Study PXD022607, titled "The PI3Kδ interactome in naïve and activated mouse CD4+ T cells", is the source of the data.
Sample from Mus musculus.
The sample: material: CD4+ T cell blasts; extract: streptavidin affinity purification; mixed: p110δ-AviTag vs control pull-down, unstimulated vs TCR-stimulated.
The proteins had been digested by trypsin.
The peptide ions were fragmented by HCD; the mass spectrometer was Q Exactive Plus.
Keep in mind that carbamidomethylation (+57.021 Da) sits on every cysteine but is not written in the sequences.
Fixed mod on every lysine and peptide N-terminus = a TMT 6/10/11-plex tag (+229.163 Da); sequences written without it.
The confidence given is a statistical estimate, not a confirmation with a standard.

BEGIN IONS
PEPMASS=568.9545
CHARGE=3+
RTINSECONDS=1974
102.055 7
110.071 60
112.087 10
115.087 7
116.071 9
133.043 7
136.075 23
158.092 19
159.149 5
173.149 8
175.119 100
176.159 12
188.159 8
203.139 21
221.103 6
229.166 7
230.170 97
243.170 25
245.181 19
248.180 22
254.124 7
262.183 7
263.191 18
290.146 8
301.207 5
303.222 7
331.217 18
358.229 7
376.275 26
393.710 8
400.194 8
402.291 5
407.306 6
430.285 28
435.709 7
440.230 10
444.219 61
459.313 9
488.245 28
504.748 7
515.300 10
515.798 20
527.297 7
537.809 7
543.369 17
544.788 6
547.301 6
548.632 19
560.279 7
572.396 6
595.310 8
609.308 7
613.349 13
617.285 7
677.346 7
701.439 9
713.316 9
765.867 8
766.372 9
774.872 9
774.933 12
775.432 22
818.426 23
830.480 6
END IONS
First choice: TVICDNREPTDR
P(correct): 0.99
Not ruled out: none
Molecular formula: C66[13C]4H118N21[15N]O25S; Theoretical neutral mass: 1703.8464 Da; Precursor mass error: -2.8 ppm; Protein's organism: Mus musculus; Precursor neutral mass: 1703.842 Da; Stretches of unproven order: C4-D5, N6-R7, P9-T10
Labelled peaks: imm(E) at 102.055 | imm(R-NH3) at 112.087 | imm(C(cam)) at 133.043 | y1-NH3 at 158.092 | y1 at 175.119 | tag ion at 230.170 | y2 at 290.146 | a1 at 303.222 | b1 at 331.217 | internal NRE at 400.194 | a2 at 402.291 | b2 at 430.285 | y7-NH3++ at 435.709 | y7++ at 444.219 | y4 at 488.245 | b3 at 543.369 | b7++ at 544.788 | b8++ at 609.308 | y5 at 617.285 | b11++ at 765.867 | b11++ 13C at 766.372 | b5 at 818.426